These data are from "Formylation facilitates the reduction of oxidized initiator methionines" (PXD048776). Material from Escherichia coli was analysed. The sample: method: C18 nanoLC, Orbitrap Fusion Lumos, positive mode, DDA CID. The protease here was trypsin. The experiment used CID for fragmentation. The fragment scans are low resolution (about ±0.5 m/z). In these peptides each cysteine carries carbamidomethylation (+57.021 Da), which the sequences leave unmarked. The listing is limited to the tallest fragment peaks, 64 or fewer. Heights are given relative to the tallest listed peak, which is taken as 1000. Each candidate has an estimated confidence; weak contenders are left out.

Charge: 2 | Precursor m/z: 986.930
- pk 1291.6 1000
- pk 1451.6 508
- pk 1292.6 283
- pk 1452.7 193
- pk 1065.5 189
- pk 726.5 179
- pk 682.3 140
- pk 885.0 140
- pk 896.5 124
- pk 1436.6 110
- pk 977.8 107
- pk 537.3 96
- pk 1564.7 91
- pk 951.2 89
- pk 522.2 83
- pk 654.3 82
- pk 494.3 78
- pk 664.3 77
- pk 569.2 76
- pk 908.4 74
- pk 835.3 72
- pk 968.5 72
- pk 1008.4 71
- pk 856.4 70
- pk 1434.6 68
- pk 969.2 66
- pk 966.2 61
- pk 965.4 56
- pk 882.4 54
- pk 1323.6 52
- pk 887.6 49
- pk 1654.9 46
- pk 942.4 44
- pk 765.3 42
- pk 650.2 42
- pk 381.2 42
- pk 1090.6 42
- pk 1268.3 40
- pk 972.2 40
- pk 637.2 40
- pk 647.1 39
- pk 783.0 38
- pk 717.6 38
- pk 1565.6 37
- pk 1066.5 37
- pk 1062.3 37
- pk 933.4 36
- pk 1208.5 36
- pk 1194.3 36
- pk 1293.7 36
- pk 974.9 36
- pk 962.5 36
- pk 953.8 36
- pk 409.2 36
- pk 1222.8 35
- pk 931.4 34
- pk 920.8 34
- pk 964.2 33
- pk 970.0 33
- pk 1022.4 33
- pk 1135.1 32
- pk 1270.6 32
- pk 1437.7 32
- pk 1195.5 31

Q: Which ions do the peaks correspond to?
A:
y4: 537.3
y5: 650.2
y6: 765.3
y9: 1008.4
y10: 1065.5
y12: 1291.6
y13: 1451.6
y13^2: 726.5
y14: 1564.7
y14^2: 783.0
y15^2: 856.4
y16^2: 885.0
b4: 409.2
b5: 522.2
b6: 682.3
b8: 908.4
b9: 965.4
b10: 1022.4
b12: 1208.5
b13: 1323.6
b14: 1436.6
b16: 1654.9
b17^2: 896.5
y8-H2O: 933.4
b6-H2O: 664.3
a4: 381.2
a5: 494.3
a6: 654.3
precursor-H2O^2: 977.8
y10 M+1: 1066.5
y12 M+1: 1292.6
b14 M+1: 1437.7
y13 M+1: 1452.7

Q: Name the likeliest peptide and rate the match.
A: GFGFICPEGGGEDIFAHY, confident

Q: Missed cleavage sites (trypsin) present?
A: None present.

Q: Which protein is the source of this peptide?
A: Cold shock-like protein CspD (cspD, P0A970), residues 14 to 31.

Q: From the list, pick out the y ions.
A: y4, y5, y6, y9, y10, y12, y13, y14, y15 and y16.

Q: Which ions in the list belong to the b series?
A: b4, b5, b6, b8, b9, b10, b12, b13, b14, b16 and b17.